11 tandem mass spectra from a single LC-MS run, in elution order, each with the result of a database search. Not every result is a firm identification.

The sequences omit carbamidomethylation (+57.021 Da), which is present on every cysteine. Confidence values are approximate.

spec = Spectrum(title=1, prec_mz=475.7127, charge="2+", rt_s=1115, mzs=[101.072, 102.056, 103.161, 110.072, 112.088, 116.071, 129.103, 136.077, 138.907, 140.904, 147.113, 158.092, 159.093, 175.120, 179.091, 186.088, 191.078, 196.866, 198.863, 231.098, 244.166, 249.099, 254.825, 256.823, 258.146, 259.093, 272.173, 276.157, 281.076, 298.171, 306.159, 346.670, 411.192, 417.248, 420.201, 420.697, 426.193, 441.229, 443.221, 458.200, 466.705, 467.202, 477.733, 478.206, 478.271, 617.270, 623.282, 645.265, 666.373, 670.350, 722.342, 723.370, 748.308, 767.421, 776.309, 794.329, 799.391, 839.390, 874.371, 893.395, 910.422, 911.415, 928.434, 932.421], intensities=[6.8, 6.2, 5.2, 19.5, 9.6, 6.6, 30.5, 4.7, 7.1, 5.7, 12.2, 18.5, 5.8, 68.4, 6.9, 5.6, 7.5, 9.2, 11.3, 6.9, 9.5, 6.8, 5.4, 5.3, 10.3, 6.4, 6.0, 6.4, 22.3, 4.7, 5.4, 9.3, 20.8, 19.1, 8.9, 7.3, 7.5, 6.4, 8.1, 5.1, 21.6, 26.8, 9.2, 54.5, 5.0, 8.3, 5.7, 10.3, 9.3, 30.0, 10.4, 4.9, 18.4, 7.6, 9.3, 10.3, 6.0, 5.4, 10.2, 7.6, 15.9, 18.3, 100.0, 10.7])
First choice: EEVQHMR, carrying a sodium ion in place of a proton (+21.982 Da) at an undetermined site
Reliability: 0.90
Also possible: n/a
Species: Candida albicans | Neutral mass: 949.411 Da
Ion assignments: imm(Q) (101.072), imm(E) (102.056), imm(H) (110.072), imm(R-NH3) (112.088), y1-NH3 (158.092), y1 (175.120), b2 (281.076), y2 (306.159), y3-NH3 (426.193), y3 (443.221), prec-H2O++ (466.705), prec-NH3++ (467.202), a5 (617.270), b5 (645.265), y5 (670.350), a6 (748.308), b6 (776.309), y6 (799.391)

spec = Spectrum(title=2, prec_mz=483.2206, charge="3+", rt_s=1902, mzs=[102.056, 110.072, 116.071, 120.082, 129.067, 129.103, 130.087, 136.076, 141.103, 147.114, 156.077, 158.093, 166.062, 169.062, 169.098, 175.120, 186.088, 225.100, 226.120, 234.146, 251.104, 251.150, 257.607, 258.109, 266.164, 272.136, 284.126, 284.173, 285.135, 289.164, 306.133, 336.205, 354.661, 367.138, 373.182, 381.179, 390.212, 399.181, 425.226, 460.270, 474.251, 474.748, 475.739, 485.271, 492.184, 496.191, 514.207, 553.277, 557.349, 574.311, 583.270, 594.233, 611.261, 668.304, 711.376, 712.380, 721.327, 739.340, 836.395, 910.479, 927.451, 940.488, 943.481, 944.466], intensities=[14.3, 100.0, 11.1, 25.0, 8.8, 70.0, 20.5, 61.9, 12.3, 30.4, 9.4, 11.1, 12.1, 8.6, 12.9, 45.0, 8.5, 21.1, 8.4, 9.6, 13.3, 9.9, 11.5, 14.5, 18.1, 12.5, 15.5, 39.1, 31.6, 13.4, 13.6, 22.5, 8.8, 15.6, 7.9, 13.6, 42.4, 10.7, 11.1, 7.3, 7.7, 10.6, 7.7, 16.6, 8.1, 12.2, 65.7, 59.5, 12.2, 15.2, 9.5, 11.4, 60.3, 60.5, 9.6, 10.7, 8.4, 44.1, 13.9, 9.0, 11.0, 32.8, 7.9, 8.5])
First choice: FHNDPPADYTNR with an M+1 precursor
Reliability: 0.99
Also possible: n/a
Calculated mass: 1445.6324 Da | Bond coverage: 10 of 11 | Species: Candida albicans | Neutral mass: 1446.640 Da (M+1 peak)
Ion assignments: imm(H) (110.072), imm(F) (120.082), imm(Y) (136.076), PA-CO internal (141.103), y1-NH3 (158.093), PA internal (169.098), y1 (175.120), b4++ (257.607), b4++ iso1 (258.109), y2-NH3 (272.136), PAD internal (284.126), b2 (285.135), y2 (289.164), b5++ (306.133), b6++ (354.661), HND internal (367.138), y3-NH3 (373.182), DPPA internal (381.179), y3 (390.212), b3 (399.181), b4-H2O (496.191), b4 (514.207), y4 (553.277), a5 (583.270), b5-NH3 (594.233), b5 (611.261), y5 (668.304), y6-H2O (721.327), y6 (739.340), y7 (836.395)

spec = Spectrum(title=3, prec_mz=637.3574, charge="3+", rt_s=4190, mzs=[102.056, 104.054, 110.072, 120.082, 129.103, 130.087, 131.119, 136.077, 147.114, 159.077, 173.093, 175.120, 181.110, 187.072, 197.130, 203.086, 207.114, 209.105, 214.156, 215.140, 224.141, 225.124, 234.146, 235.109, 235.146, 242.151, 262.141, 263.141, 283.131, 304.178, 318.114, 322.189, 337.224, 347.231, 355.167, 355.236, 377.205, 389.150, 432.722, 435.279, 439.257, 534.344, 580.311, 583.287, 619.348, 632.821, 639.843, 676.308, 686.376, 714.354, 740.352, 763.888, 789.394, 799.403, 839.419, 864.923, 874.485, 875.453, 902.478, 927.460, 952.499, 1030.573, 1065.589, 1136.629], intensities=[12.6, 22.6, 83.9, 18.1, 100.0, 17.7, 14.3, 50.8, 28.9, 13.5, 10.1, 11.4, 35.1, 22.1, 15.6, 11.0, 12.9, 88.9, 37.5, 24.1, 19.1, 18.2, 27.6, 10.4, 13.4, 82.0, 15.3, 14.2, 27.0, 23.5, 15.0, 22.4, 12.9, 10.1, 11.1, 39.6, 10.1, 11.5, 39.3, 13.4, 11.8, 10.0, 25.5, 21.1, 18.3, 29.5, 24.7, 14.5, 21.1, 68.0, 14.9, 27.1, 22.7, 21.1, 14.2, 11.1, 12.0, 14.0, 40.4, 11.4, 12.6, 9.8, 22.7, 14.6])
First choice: IQLKPTLNAENPEVVDK with an M+2 precursor
Reliability: 0.80
Also possible: something unlisted, 0.20
Neutral mass: 1909.050 Da (M+2 peak)
Ion assignments: imm(E) (102.056), y1-H2O (129.103), y1-NH3 (130.087), y1 (147.114), y3++ (181.110), a2 (214.156), b2-H2O (224.141), b2-NH3 (225.124), b2 (242.151), y2 (262.141), b3-H2O (337.224), b3 (355.236), y6 (686.376)

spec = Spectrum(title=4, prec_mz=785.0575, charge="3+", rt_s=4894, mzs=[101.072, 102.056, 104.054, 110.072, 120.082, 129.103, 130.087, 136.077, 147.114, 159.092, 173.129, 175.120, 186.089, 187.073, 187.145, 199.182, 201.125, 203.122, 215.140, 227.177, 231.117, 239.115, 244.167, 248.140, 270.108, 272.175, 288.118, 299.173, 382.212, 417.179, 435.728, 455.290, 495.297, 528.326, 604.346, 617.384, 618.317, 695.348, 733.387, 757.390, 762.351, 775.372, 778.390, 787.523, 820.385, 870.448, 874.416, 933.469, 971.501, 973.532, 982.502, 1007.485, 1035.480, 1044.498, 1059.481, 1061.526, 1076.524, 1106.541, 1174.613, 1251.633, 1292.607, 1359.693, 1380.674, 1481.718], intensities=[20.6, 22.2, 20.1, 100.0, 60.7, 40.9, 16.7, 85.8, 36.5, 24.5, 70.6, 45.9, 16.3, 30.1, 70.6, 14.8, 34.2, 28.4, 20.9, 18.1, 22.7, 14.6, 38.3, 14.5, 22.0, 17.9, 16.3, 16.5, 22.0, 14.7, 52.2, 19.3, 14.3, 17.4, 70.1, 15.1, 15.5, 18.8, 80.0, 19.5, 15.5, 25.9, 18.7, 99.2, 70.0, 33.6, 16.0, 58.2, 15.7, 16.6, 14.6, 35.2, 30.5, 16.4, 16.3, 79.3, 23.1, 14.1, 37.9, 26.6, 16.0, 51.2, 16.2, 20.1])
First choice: SIFLRPGAMYDETHEGGLTTR with an M+2 precursor
Reliability: 0.90
Also possible: n/a
Calculated mass: 2350.1376 Da | Bond coverage: 9 of 20 | Species: Candida albicans | Neutral mass: 2352.151 Da (M+2 peak)
Ion assignments: imm(E) (102.056), imm(M) (104.054), imm(H) (110.072), imm(F) (120.082), imm(Y) (136.077), a2 (173.129), y1 (175.120), b2 (201.125), y8++ (435.728), y6 (604.346), b5 (617.384), y7 (733.387), prec-H2O+++ (778.390), y8 (870.448), b15++ (874.416), y9 (971.501), b9 (973.532), b11 (1251.633), b12 (1380.674), b13 (1481.718)

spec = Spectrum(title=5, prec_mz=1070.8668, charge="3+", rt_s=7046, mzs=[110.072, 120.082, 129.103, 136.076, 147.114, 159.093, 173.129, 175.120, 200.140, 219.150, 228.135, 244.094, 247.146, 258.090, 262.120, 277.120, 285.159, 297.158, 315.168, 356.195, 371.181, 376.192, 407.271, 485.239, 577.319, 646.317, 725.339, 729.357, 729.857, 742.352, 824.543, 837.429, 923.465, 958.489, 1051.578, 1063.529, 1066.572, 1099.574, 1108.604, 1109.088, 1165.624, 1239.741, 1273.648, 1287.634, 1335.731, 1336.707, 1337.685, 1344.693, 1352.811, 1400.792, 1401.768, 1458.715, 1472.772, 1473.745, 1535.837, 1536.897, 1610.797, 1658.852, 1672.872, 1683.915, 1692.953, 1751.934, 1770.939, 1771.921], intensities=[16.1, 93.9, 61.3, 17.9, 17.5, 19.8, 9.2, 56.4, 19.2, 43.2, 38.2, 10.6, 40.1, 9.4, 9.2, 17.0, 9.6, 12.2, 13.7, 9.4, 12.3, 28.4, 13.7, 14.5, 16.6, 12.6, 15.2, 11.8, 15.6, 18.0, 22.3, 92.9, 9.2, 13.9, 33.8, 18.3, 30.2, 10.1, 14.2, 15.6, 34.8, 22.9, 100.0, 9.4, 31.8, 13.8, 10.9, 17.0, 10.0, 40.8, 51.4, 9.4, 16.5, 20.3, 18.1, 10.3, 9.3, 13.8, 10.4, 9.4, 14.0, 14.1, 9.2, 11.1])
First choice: VFEFNNENN[Deamidated]PNAHFSIGLVTKPYPSAFR
Reliability: 0.30
Also possible: VFEFNNEN[Deamidated]NPNAHFSIGLVTKPYPSAFR, 0.25; VFEFNN[Deamidated]ENNPNAHFSIGLVTKPYPSAFR, 0.20; VFEFN[Deamidated]NENNPNAHFSIGLVTKPYPSAFR, 0.05; something unlisted, 0.20
Species: Candida albicans | Neutral mass: 3209.579 Da
Ion assignments, assuming the first: imm(H) (110.072), imm(F) (120.082), imm(Y) (136.076), y1 (175.120), a2 (219.150), b2 (247.146), b3 (376.192), y5 (577.319), y7 (837.429), y19++ (1051.578), y9 (1066.572), y20++ (1109.088), y10 (1165.624), y23++ (1287.634), y12 (1335.731), y14 (1535.837)

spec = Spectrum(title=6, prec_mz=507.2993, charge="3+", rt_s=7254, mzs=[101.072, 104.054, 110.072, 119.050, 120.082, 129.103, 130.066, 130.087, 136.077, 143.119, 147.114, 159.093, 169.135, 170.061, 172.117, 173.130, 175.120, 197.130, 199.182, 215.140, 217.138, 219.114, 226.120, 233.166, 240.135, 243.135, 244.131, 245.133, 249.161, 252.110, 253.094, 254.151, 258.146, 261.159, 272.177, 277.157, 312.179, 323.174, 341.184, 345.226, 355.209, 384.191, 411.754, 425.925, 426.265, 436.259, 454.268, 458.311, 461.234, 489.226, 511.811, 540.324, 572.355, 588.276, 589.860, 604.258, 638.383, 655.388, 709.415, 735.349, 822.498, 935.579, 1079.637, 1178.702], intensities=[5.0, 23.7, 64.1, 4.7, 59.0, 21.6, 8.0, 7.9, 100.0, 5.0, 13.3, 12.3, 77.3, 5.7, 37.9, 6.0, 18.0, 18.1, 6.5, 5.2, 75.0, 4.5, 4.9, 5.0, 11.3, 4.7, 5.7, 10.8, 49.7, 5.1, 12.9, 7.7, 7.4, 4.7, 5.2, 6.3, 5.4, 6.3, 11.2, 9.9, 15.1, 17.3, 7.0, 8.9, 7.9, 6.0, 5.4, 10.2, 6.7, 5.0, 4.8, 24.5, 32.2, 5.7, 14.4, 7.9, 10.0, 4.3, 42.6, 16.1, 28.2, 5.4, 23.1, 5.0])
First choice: MLPVGSIIHNIGLR
Reliability: 0.99
Also possible: n/a
Calculated mass: 1518.8705 Da | Bond coverage: 11 of 13 | Species: Candida albicans | Neutral mass: 1518.876 Da
Ion assignments: imm(M) (104.054), imm(H) (110.072), y1 (175.120), a2 (217.138), VGS-H2O internal (226.120), GSI-H2O internal (240.135), VGS internal (244.131), b2 (245.133), PVG internal (254.151), GSI internal (258.146), PVGS internal (341.184), y3 (345.226), y6++ (355.209), y7++ (411.754), y12+++ (425.925), PVGSI internal (454.268), y4 (458.311), y9++ (511.811), y10++ (540.324), y5 (572.355), y11++ (589.860), y12++ (638.383), y6 (709.415), y7 (822.498), y8 (935.579), y10 (1079.637), y11 (1178.702)

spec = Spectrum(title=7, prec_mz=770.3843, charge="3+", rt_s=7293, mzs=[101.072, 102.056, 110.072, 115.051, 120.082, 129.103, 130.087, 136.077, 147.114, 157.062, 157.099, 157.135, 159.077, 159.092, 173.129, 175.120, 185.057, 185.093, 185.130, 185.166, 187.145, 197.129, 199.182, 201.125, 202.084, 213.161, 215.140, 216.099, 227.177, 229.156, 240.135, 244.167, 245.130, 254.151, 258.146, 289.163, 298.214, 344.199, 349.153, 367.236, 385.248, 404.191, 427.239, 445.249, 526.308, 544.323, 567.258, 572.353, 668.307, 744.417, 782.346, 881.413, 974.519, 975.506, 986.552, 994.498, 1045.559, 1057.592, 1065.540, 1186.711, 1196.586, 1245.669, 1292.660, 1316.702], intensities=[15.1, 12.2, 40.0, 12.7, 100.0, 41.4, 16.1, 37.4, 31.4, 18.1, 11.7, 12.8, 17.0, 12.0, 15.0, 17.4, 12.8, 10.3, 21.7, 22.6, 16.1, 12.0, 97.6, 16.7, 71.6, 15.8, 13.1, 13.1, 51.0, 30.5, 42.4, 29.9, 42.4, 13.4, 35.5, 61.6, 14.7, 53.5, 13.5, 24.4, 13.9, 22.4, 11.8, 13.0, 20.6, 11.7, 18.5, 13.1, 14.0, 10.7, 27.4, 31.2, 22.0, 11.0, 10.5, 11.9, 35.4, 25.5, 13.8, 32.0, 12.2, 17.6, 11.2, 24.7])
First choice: SNFSSPLFHNLAIVNTYN[Deamidated]GGR
Reliability: 0.99
Also possible: n/a
Calculated mass: 2308.1236 Da | Bond coverage: 12 of 20 | Species: Candida albicans | Neutral mass: 2308.131 Da
Ion assignments: imm(H) (110.072), imm(F) (120.082), imm(Y) (136.077), y1 (175.120), b2-NH3 (185.057), b2 (202.084), y3 (289.163), LAI internal (298.214), b3 (349.153), y4 (404.191), SPLF internal (445.249), y5 (567.258), y6 (668.307), y7 (782.346), y8 (881.413), y9 (994.498), y10 (1065.540), y12 (1292.660)

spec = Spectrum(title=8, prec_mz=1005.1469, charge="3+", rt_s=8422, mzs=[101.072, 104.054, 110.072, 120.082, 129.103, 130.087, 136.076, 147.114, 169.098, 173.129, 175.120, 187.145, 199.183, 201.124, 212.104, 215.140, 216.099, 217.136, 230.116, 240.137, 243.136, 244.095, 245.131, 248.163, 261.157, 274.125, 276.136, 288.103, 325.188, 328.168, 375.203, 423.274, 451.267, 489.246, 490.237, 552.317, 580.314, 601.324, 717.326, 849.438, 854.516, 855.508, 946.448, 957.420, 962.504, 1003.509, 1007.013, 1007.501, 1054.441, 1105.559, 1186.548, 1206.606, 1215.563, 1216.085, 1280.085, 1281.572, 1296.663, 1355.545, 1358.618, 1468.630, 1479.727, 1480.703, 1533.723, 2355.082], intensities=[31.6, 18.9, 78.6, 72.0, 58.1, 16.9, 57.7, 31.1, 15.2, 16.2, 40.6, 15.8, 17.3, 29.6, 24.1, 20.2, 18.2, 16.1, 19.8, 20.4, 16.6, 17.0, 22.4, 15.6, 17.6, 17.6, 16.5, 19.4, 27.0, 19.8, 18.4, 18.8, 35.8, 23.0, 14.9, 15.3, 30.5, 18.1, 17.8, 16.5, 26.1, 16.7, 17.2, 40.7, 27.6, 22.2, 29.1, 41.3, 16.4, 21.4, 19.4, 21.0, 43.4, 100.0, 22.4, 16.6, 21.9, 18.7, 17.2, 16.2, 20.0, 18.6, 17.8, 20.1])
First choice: VSSGNHNNFPFTLSSESTLQDFLNNNK with an M+2 precursor
Reliability: 0.90
Also possible: n/a
Calculated mass: 3010.4057 Da | Bond coverage: 8 of 26 | Species: Candida albicans | Neutral mass: 3012.419 Da (M+2 peak)
Ion assignments: imm(Q) (101.072), imm(H) (110.072), imm(F) (120.082), y1-H2O (129.103), y1-NH3 (130.087), y1 (147.114), b2-H2O (169.098), y2 (261.157), y3 (375.203), y4 (489.246), b9 (957.420), y9 (1105.559), y10 (1206.606), y21++ (1215.563)

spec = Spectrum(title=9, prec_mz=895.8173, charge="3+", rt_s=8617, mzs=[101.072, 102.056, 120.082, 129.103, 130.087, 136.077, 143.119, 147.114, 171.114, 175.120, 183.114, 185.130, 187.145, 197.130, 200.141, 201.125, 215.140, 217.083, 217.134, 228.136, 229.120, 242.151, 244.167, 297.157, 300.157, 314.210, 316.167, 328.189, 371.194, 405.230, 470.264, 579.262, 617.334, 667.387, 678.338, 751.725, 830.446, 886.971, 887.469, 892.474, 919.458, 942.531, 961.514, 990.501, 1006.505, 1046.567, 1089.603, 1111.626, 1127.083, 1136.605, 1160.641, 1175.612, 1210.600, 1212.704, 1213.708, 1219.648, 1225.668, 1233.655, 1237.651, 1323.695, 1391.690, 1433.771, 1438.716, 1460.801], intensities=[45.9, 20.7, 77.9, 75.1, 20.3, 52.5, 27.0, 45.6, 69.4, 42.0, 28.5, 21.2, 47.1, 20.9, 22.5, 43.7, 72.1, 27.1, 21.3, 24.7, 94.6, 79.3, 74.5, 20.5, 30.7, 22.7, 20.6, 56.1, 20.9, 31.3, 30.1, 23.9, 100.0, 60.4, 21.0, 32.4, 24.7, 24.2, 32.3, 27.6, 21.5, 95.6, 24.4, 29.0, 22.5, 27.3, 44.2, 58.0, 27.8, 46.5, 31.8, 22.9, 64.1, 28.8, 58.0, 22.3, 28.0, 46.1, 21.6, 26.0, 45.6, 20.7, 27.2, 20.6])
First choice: TLVAIGTHDLDTLTPPFTYEALAPK with an M+1 precursor
Reliability: 0.90
Also possible: n/a
Calculated mass: 2683.4109 Da | Bond coverage: 8 of 24 | Neutral mass: 2684.430 Da (M+1 peak)
Ion assignments: imm(E) (102.056), imm(F) (120.082), y1-H2O (129.103), y1-NH3 (130.087), imm(Y) (136.077), y1 (147.114), a2 (187.145), b2-H2O (197.130), b2 (215.140), AIG internal (242.151), y2 (244.167), b3 (314.210), y11++ (617.334), y8 (892.474), y18-NH3++ (1006.505), b11 (1136.605), b12-H2O (1219.648), y11 (1233.655), b12 (1237.651), b14-H2O (1433.771)

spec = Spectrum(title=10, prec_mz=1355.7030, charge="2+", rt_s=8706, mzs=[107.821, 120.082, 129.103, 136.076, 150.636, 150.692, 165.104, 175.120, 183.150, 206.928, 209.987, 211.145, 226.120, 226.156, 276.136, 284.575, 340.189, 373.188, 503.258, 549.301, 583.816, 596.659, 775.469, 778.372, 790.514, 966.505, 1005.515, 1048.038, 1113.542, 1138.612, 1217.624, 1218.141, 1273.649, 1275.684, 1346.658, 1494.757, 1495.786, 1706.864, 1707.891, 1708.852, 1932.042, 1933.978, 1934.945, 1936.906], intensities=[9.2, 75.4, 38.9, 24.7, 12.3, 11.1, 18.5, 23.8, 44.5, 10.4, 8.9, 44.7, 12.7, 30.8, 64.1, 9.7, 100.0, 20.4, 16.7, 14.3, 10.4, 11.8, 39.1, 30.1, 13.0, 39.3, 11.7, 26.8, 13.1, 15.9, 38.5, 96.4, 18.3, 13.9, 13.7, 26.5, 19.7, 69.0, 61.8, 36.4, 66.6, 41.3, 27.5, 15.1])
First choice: FQPIEYPKPDNELTFDILTSVSR with an M+1 precursor
Reliability: 0.90
Also possible: n/a
Calculated mass: 2708.3697 Da | Bond coverage: 10 of 22 | Species: Candida albicans | Neutral mass: 2709.391 Da (M+1 peak)
Ion assignments: imm(F) (120.082), imm(Y) (136.076), y1 (175.120), PI-CO internal (183.150), PI internal (211.145), QP internal (226.120), PK internal (226.156), b2 (276.136), PIE internal (340.189), b3 (373.188), y5 (549.301), y7 (775.469), b6 (778.372), y17++ (966.505), y18++ (1048.038), y10 (1138.612), y21++ (1217.624), prec-NH3++ (1346.658), y13 (1494.757), y15 (1706.864), y17 (1932.042), b16 (1934.945)

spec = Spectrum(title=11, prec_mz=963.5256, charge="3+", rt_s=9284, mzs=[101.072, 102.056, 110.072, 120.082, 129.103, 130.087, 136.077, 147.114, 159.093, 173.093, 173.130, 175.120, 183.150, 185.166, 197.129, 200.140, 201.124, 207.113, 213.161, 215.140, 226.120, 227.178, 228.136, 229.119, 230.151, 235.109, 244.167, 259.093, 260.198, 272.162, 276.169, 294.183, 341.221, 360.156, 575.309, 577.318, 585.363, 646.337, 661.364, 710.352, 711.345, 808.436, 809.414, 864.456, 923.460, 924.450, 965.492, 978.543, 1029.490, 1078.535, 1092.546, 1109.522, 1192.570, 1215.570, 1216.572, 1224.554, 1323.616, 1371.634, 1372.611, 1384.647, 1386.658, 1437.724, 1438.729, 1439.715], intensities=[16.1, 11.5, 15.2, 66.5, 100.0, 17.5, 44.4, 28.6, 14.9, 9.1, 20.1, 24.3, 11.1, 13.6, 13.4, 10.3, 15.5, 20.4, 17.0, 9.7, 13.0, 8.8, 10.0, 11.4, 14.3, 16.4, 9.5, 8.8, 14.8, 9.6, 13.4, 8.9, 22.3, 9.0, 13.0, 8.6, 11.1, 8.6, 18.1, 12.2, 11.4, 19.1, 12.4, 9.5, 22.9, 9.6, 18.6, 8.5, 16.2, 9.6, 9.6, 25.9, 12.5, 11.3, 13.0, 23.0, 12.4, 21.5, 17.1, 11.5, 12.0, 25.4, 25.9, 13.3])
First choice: KNLSFIQFIETKPDFYQIVGEEIK with an M+2 precursor
Reliability: 0.85
Also possible: something unlisted, 0.15
Calculated mass: 2885.5215 Da | Bond coverage: 6 of 23 | Species: Candida albicans | Neutral mass: 2887.555 Da (M+2 peak)
Ion assignments: imm(Q) (101.072), imm(E) (102.056), imm(F) (120.082), y1-H2O (129.103), y1-NH3 (130.087), imm(Y) (136.077), y1 (147.114), b2-NH3 (226.120), y2 (260.198), QIV internal (341.221), PDF internal (360.156), y5 (575.309), b11++ (661.364), b8 (978.543), y12 (1437.724), y12 iso1 (1438.729)

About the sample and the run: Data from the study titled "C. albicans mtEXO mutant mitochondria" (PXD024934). Sample source (organism): Candida albicans. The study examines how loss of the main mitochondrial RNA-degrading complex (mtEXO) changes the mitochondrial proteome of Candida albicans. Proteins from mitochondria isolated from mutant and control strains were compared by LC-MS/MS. The proteins underwent trypsin digestion. MS instrument: LTQ Orbitrap Elite | fragmentation: HCD.